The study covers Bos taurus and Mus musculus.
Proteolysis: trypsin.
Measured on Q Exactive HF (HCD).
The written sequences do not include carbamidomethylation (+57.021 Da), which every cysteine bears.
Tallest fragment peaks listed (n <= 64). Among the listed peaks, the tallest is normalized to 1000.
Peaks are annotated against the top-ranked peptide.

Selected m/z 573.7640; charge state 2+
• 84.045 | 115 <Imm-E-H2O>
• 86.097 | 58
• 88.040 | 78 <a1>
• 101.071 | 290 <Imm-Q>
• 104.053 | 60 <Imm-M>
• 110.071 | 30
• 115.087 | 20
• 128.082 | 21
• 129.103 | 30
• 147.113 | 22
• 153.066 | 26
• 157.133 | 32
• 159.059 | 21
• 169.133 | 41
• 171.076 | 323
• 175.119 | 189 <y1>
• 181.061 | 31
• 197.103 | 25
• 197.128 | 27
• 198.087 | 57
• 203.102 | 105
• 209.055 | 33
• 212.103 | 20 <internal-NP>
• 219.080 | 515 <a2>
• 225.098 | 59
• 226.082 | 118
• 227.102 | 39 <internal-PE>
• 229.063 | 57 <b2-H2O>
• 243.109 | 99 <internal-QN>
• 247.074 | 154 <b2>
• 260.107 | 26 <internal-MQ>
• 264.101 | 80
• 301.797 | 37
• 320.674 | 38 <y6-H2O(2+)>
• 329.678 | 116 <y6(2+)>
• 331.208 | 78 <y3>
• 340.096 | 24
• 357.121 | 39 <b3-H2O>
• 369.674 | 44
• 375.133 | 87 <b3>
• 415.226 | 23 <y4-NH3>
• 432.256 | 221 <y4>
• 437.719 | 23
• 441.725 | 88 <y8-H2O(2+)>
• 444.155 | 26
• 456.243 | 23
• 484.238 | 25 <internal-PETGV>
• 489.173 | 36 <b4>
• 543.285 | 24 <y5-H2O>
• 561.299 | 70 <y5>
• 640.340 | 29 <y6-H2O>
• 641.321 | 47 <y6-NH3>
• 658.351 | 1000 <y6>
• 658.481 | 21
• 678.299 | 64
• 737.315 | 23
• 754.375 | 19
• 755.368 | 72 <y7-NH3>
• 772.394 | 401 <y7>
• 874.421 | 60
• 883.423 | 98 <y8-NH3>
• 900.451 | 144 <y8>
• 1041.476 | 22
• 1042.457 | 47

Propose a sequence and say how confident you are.
DMQNPETGVR - almost certain, 99%

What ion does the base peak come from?
The peak at m/z 658.351 is assigned to y6, which represents the last 6 residues (PETGVR), charge 1+.